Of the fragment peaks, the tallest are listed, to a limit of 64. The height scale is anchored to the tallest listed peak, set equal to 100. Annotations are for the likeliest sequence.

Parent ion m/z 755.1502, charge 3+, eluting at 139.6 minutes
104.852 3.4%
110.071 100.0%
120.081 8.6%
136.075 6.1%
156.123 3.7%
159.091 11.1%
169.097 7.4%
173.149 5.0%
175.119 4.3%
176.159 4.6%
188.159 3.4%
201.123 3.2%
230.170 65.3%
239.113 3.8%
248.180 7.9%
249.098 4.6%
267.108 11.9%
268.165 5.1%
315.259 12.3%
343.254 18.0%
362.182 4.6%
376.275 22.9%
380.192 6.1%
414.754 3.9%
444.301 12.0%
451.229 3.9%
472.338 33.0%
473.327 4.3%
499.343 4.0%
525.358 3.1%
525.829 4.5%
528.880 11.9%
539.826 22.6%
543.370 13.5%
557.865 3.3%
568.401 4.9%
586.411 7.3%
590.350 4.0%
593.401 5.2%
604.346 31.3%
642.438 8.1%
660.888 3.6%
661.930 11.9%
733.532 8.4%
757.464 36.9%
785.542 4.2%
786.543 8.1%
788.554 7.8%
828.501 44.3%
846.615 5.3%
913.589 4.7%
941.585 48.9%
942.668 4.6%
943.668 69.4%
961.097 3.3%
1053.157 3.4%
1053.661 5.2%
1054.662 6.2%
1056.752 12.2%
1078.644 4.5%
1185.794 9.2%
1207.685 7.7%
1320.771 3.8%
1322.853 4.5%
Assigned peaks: 110.071 is H immonium; 201.123 is internal TV; 230.170 is whole tag; 239.113 is internal HE-CO; 249.098 is internal HE-H2O; 267.108 is internal HE; 315.259 is a1; 343.254 is b1; 362.182 is internal LHE-H2O; 376.275 is y1; 380.192 is internal LHE; 444.301 is b2; 451.229 is internal ALHE; 472.338 is y4^2; 525.358 is b3-H2O; 528.880 is y5^2; 539.826 is b8^2; 543.370 is b3; 568.401 is internal PLK[+229.1629]; 593.401 is y6^2; 604.346 is b9^2; 642.438 is b4; 660.888 is b10^2; 661.930 is y7^2; 733.532 is y2; 757.464 is b5; 828.501 is b6; 846.615 is y3; 913.589 is a7; 941.585 is b7; 943.668 is y4; 961.097 is y13^2; 1056.752 is y5; 1078.644 is b8; 1185.794 is y6; 1207.685 is b9; 1320.771 is b10; 1322.853 is y7
Potential peptides:
#1 [+229.1629]-ITVVDALHEIPLK[+229.1629]K[+229.1629] (99%)
Mods: a TMT 6/10/11-plex tag on the N-terminus, a TMT 6/10/11-plex tag on K13 and a TMT 6/10/11-plex tag on K14 | Calculated mass: 2262.4284 Da | Error: +0.2 ppm | Share of listed intensity explained: 83% | Bonds covered: 13 of 13 | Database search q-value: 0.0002 | From protein: Insulin-like growth factor-binding protein 7 (Igfbp7, Q61581) | Order not shown by the fragments: none

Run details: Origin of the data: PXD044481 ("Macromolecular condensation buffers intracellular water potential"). This sample is of Mus musculus origin. Conditions of this sample: material: primary lung fibroblasts; tmt channels: control, hypoosmotic, hyperosmotic, low temperature, high temperature (duplicates) mixed in one run. Cleavage enzyme: trypsin. Acquisition: HCD on Q Exactive.